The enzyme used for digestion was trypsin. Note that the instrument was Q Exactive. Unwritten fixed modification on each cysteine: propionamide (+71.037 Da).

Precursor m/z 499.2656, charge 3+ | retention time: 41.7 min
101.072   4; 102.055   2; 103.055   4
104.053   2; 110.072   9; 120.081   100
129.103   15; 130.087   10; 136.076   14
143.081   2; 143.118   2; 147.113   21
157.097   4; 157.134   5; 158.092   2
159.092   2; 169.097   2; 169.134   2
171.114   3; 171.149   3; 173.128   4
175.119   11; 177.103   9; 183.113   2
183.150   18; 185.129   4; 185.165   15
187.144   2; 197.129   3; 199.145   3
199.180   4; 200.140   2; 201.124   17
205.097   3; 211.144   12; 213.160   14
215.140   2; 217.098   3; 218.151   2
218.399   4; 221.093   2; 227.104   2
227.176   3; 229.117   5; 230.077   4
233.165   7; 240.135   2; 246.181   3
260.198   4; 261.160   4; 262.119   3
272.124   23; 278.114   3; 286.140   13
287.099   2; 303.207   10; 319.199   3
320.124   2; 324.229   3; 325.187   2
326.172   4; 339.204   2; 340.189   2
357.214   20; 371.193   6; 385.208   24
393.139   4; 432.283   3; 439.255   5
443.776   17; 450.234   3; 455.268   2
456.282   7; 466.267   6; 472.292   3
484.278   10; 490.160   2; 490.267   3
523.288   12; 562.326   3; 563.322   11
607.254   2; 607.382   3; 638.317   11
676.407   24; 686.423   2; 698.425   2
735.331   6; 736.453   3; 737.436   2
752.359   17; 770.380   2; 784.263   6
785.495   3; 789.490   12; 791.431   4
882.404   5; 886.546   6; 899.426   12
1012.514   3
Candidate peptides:
  VGDIVIFNDGYGVK 99%
Modified residues: none
Bond coverage: 12 of 13
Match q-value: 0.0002
Measured neutral mass: 1494.775 Da
Fragment ions: Imm-F at 120.081; a2+ at 129.103; y1-NH3+ at 130.087; Imm-Y at 136.076; y1+ at 147.113; b2+ at 157.097; int. IV-CO at 185.165; int. DI-CO at 201.124; int. IV at 213.160; int. GY at 221.093; int. DI at 229.117; int. ND at 230.077; int. IF-CO at 233.165; y2+ at 246.181; int. IF at 261.160; int. FN at 262.119; b3+ at 272.124; int. GYG at 278.114; int. GDI at 286.140; int. NDG at 287.099; y3+ at 303.207; a4+ at 357.214; b4+ at 385.208; int. DGYG at 393.139; a5+ at 456.282; y4+ at 466.267; b5+ at 484.278; y5+ at 523.288; y6+ at 638.317; y7-NH3+ at 735.331; y7+ at 752.359; y8-NH3+ at 882.404; y8+ at 899.426; y9+ at 1012.514